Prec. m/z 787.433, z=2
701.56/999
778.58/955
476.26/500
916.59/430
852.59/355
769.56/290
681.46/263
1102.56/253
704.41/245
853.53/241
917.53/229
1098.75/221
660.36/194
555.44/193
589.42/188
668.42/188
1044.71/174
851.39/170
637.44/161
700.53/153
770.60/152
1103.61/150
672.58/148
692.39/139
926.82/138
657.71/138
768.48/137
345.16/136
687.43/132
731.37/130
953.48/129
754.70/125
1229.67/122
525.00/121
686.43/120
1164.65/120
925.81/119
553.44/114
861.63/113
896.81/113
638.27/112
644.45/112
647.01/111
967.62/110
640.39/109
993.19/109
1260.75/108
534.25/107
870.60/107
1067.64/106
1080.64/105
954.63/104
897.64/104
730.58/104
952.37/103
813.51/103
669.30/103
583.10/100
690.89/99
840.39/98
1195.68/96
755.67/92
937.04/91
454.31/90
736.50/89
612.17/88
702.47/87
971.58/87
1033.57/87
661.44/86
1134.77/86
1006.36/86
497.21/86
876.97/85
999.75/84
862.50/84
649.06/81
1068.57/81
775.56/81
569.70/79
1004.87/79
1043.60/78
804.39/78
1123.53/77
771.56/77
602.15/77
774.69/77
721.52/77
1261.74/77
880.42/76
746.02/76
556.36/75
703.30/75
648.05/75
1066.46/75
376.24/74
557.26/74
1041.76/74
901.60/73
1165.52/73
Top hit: VLTGTWQGAAIMVAR
P(correct): 99%
Molecular formula: C70H116N20O19S
Calculated monoisotopic mass: 1572.8446 Da
Intensity explained: 30%
Backbone bonds with an ion: 8 of 14
Neutral mass: 1572.851 Da
Peak labels: y3 (345.16); b5-H2O (454.31); y4 (476.26); y5 (589.42); b6-H2O (640.39); y6 (660.36); y6 iso1 (661.44); y7 (731.37); b7-H2O (768.48); precursor-H2O 2+ (778.58); y9 (916.59); y9 iso1 (917.53); b10-H2O (967.62); b11-H2O (1080.64); b11 (1098.75); y10 (1102.56); y10 iso1 (1103.61); b12 (1229.67); y12 (1260.75); y12 iso1 (1261.74)

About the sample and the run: Species sampled: Cutibacterium granulosum DSM 20700. Proteins were proteolysed with trypsin. The fragmentation method was CID, and the measurements were made on Orbitrap Fusion Lumos. Expect fragment mass errors of up to 0.5 m/z.